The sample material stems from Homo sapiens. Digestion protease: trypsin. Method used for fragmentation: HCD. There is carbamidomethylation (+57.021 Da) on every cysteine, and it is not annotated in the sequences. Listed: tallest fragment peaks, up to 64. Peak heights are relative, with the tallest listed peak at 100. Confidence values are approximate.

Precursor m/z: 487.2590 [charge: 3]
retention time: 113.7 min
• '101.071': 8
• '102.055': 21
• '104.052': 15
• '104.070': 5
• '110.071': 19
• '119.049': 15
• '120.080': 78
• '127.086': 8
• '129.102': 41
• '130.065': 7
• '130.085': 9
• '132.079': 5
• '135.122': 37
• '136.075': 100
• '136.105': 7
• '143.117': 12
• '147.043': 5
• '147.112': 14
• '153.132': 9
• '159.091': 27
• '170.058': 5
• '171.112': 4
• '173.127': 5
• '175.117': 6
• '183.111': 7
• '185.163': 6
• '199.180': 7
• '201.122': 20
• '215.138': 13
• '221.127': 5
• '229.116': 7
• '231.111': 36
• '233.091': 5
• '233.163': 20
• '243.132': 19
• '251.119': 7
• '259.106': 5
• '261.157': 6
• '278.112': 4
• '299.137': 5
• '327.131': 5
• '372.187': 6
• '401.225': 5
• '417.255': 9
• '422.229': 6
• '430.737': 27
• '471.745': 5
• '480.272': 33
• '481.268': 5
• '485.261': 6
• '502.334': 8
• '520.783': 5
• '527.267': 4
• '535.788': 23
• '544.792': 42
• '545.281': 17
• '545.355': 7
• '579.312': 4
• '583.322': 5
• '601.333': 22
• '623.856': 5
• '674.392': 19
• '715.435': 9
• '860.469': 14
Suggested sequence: [Gln->pyro-Glu]-QFLEVWEKNRK
Match confidence: 0.99
Modifications: cyclisation to pyroglutamate on the N-terminus
Theoretical neutral mass: 1458.7619 Da
Precursor error: -4.6 ppm
Backbone bonds with an ion: 7 of 10
Protein: Acylamino-acid-releasing enzyme (APEH, P13798)
Protein positions: 119-129
Residues whose order the peaks leave open: Q1-F2, E7-K8, N9-R10
Identified fragments:
imm(F)	120.080
y8^2+	544.792
y1-H2O	129.102
a2	231.111
y7^2+	480.272
y6^2+	430.737
imm(W)	159.091
y8-H2O^2+	535.788
y9^2+	601.333
imm(E)	102.055
internal FL-CO	233.163
internal EV-CO	201.122
internal LE	243.132
y5	674.392
y6	860.469
y1	147.112
internal LE-CO	215.138
y1-NH3	130.085
y3	417.255
imm(Q)	101.071
internal EV	229.116
y6-NH3^2+	422.229
b3	372.187
internal FL	261.157
b2	259.106
y9^3+	401.225